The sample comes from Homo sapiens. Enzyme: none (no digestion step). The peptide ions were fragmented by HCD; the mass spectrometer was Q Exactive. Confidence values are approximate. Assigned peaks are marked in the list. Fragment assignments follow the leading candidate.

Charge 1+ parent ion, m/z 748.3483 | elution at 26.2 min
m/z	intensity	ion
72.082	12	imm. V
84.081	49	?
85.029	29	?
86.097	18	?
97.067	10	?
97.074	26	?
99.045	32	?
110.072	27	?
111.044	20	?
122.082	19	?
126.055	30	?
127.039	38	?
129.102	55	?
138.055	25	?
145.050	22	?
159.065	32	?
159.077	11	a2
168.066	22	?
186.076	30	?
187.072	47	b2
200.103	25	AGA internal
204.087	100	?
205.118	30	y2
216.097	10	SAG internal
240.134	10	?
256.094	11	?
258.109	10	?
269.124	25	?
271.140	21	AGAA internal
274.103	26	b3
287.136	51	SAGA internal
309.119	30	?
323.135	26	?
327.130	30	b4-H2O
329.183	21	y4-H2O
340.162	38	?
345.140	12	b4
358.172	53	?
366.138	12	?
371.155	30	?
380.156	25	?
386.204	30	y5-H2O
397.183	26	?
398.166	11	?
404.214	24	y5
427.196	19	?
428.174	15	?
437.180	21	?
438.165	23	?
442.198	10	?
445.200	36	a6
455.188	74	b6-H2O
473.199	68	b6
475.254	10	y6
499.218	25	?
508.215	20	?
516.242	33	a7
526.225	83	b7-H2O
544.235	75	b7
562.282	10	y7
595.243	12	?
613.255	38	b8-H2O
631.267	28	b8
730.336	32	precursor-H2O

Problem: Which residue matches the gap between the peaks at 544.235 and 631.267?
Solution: Gap of 87.032 observed, consistent with residue mass 87.032 for serine (S).

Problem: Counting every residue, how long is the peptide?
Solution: Residues: 9.

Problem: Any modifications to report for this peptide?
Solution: Modifications to report: none.

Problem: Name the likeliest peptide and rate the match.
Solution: GESAGAASV - 0.99

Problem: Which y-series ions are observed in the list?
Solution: y2, y5, y6 and y7.

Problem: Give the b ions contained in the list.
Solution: b2, b3, b4, b6, b7 and b8.